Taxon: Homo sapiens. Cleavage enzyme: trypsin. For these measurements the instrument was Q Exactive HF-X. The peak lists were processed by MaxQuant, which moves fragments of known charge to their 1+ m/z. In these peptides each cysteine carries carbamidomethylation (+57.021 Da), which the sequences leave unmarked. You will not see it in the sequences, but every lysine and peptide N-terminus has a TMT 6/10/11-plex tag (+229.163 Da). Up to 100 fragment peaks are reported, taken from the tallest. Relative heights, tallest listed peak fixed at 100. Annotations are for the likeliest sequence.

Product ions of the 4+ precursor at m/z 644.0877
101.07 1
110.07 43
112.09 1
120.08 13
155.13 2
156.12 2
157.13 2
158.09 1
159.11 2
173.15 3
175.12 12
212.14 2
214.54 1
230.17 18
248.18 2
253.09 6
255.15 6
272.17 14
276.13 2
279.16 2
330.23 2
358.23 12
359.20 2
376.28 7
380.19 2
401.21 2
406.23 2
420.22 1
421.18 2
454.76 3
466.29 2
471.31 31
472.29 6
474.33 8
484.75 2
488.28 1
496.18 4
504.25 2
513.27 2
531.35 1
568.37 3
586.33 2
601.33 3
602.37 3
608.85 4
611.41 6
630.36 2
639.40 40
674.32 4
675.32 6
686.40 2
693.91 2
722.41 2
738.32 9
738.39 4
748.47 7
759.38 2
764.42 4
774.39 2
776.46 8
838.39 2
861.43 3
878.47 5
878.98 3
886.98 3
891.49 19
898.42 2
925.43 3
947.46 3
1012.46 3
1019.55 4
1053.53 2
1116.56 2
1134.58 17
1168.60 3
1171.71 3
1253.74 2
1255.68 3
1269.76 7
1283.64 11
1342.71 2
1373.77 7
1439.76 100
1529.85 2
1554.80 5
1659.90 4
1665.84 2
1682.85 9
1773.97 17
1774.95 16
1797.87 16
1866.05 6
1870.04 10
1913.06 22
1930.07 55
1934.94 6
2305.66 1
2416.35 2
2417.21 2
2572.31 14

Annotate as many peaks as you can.
immonium Q: 101.07
immonium H: 110.07
immonium R-NH3: 112.09
y1-NH3: 158.09
y1: 175.12
tag ion: 230.17
int. HD: 253.09
y2-NH3: 255.15
y2: 272.17
a1: 330.23
b1: 358.23
y3: 359.20
int. HEL: 380.19
int. PAHD: 421.18
b2: 471.31
y4: 472.29
int. HDQD: 496.18
b3: 568.37
y5: 601.33
a4: 611.41
b4: 639.40
y6: 738.39
a5: 748.47
b5: 776.46
b6: 891.49
y7: 898.42
b7: 1019.55
b8-H2O: 1116.56
b8: 1134.58
y8: 1255.68
y9: 1342.71
y10: 1439.76
y11: 1554.80
y12-NH3: 1665.84
y12: 1682.85
y13: 1797.87
y14: 1934.94

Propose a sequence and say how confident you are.
QLPAHDQDPSKCHELSPR
Est. probability: 99%

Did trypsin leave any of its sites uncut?
The peptide has 1, after K11.